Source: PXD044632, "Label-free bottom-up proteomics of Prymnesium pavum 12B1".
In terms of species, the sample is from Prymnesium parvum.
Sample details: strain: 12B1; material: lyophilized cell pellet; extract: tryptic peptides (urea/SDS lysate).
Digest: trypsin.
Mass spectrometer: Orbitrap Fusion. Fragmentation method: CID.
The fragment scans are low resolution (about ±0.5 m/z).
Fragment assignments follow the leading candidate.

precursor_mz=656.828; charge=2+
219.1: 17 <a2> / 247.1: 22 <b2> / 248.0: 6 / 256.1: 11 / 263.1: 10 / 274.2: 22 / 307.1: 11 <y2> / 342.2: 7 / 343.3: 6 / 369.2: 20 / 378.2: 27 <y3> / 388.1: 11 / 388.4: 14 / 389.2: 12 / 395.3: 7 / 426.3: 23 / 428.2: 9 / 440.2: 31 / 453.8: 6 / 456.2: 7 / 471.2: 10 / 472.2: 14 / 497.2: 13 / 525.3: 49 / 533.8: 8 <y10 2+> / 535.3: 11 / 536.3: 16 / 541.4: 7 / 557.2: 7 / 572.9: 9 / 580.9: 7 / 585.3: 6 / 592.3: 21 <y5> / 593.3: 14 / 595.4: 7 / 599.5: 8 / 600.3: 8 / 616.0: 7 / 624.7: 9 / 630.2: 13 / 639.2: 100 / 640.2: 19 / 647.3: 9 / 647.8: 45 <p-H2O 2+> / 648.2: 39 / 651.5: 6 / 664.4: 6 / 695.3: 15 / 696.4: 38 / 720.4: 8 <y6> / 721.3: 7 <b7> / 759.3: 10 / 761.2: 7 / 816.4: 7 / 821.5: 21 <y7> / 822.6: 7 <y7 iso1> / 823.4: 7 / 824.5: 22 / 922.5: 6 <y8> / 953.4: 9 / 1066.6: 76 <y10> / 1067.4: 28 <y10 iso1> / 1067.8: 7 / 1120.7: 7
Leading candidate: FVGSTTQTLAC[Carbamidomethyl]K
Probability correct: 99%
Next best: none
Modifications: carbamidomethylation on C11 | Elemental formula: C56H93N15O19S | Calculated mass: 1311.6493 Da | Share of listed intensity explained: 29% | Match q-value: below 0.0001 | Protein match: MHD domain-containing protein (AB1Y20_010005, A0AB34K5U6) | Protein positions: 413-424 | Observed mass: 1311.641 Da | Order not fixed by the main ion series: F1-V2, G3-S4, T8-L9, C11-K12